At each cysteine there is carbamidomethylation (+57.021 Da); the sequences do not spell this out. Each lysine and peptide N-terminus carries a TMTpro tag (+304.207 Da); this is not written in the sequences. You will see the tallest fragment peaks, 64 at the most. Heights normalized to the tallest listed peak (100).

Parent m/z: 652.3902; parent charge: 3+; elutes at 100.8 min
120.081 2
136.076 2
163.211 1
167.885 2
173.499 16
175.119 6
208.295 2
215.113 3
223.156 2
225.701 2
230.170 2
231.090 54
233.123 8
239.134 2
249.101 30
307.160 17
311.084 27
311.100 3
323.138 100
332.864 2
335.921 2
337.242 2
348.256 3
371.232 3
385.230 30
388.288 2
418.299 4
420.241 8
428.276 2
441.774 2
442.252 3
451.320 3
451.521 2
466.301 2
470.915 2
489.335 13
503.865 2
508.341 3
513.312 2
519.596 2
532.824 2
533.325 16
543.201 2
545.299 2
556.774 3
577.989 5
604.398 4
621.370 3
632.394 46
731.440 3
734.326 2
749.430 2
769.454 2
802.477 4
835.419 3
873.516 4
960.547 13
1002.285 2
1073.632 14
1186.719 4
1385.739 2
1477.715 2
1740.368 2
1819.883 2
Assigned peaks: {"y1": 175.12, "y6": 731.44, "y7": 802.48, "y8": 873.52, "y9": 960.55, "y10": 1073.63, "y11": 1186.72, "b1": 420.24, "b2": 533.33, "b3": 632.39, "b4": 769.45, "b4++": 385.23, "b5++": 441.77, "b7-H2O++": 532.82, "a3": 604.40}
Call: DIVHILSAATQTLLR, probability 99%
Mods: only the fixed ones
Formula: C81[13C]7H152N22[15N]2O25
Calculated monoisotopic mass: 1954.1536 Da
Intensity explained: 31%
Backbone bonds with an ion: 10 of 14
Precursor neutral mass: 1954.149 Da
Order not shown by the fragments: T10-L14

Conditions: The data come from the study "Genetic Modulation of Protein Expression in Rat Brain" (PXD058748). Derived from Rattus norvegicus. Digestion was done with trypsin. Instrument = Orbitrap Fusion; fragmentation = HCD.